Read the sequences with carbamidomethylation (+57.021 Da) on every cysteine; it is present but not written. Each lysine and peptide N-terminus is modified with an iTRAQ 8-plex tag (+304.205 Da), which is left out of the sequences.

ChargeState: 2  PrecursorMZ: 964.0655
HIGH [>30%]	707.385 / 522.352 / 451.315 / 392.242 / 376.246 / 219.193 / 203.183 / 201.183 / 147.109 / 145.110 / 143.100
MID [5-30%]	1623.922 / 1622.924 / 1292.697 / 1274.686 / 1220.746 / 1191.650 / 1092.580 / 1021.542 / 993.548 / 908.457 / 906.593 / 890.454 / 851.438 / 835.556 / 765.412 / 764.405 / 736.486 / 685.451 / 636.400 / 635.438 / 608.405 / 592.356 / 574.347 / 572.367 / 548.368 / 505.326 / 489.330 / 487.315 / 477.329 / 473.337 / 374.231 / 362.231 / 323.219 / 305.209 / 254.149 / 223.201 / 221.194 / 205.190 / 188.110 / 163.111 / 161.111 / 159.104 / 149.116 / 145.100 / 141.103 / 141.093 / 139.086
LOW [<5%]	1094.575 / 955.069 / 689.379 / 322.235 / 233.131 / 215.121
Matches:
  SLSDGSGLAVTIAK, 99%
Mods: only the fixed ones; Formula: C70[13C]14H147N21[15N]2O27; Error: -4.3 ppm; Cleavages seen: 13 of 13; Organism: Microcystis aeruginosa; Observed mass: 1926.116 Da; Residues whose order the peaks leave open: none
Ions assigned: whole tag at 305.21, b(1) at 392.24, y(1) at 451.32, a(2) at 477.33, b(2)-H2O at 487.32, b(2) at 505.33, y(2) at 522.35, b(3)-H2O at 574.35, b(3) at 592.36, y(3) at 635.44, b(4)-H2O at 689.38, b(4) at 707.39, y(4) at 736.49, b(5) at 764.41, y(5) at 835.56, b(6) at 851.44, b(7)-H2O at 890.45, y(6) at 906.59, b(7) at 908.46, precursor-H2O²⁺ at 955.07, a(8) at 993.55, b(8) at 1021.54, b(9) at 1092.58, b(10) at 1191.65, y(10) at 1220.75, b(11)-H2O at 1274.69, b(11) at 1292.70

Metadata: The biological material was derived from Microcystis aeruginosa. The study asks how phosphorus limitation changes the proteome of the bloom-forming cyanobacterium Microcystis aeruginosa FACHB-905 and its microcystin production. Cultures were grown for 7 days at 5.4, 0.054 or 0 mg/L phosphorus, and biological replicates were combined in one 8-plex iTRAQ experiment. The runs are the 15 SCX fractions of that single labelled mixture. Sample conditions: strain: FACHB-905; material: cells; medium: BG-11 with varied phosphorus; time: 7 days; mixed conditions: phosphorus 5.4 mg/L (2 replicates), 0.054 mg/L (3 replicates), 0 mg/L (3 replicates); fraction: SCX fraction 5. The proteins were cleaved with trypsin. Mass spectrometer Q Exactive HF, fragmentation HCD.